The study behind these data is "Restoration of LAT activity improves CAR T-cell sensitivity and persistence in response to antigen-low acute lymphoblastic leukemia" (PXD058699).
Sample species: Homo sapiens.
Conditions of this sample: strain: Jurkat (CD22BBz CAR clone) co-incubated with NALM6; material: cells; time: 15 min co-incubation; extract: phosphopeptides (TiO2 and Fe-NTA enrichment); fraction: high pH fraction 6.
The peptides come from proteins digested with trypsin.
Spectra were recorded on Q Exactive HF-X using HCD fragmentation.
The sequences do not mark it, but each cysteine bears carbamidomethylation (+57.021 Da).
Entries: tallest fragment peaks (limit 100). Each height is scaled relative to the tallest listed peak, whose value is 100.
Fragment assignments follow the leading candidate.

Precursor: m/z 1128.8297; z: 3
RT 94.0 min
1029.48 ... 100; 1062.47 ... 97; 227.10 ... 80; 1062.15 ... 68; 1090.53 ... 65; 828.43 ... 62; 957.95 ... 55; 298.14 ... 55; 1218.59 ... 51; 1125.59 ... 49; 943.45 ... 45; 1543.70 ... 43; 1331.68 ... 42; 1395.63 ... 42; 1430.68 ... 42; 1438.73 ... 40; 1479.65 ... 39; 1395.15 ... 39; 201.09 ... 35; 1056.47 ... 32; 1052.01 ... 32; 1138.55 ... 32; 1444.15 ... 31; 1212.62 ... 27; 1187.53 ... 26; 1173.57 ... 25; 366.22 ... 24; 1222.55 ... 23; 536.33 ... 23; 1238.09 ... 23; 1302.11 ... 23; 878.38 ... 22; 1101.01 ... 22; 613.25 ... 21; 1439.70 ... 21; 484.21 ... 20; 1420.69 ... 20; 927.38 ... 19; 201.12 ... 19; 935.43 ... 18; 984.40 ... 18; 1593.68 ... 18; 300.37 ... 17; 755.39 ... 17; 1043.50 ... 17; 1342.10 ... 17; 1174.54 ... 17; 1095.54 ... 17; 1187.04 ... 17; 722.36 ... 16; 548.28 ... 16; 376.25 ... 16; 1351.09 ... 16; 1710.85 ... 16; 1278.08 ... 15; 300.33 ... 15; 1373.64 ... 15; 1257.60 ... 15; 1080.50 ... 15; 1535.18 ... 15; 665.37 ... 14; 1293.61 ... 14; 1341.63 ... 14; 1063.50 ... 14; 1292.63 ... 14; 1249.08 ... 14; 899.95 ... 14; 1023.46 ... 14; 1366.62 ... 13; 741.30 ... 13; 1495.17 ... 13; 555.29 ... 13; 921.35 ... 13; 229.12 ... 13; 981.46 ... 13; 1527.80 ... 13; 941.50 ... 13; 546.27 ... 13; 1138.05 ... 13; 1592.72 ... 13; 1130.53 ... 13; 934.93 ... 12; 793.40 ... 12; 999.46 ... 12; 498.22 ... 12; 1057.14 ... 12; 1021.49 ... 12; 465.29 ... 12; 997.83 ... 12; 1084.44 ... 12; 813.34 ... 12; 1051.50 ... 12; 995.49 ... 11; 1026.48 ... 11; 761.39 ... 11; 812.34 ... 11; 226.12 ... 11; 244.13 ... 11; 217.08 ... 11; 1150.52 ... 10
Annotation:
366.22  y3
465.29  y4
536.33  y5
665.37  y6
828.43  y7
943.45  y8
1090.53  y9
1218.59  y10
1331.68  y11
1527.80  y13
1043.50  y18^2
1101.01  y19^2
1187.04  y21^2
1222.55  y22^2
1351.09  y24^2
1444.15  y26^2
1479.65  y27^2
1592.72  y29^2
201.09  b2
298.14  b3
498.22  b5
755.39  y13-18^2
1710.85  y16-98
1052.01  y19-98^2
1138.05  y21-98^2
1173.57  y22-98^2
1278.08  y23-17^2
1302.11  y24-98^2
1342.10  y24-18^2
1366.62  y25-98^2
1395.15  y26-98^2
1430.68  y27-98^2
1495.17  y28-98^2
1535.18  y28-18^2
1543.70  y29-98^2
1593.68  b30-18^2
227.10  int EP
484.21  int PEAGE
613.25  int PEAGEE
1138.55  y21-98^2 isotope
1187.53  y21^2 isotope
Likeliest peptide: AEPEAGEEQAGDDR[+6.0201]DS[+79.9663]GGPVLQFDYEAVANR[+6.0201]
How sure: very strong
Other contenders: none in contention
Modified residues: a heavy SILAC label on R14, phosphorylation on S16 and a heavy SILAC label on R31
Chemical formula: C125[13C]12H207N40O58P
Calculated monoisotopic mass: 3383.4618 Da
Observed mass: 3383.467 Da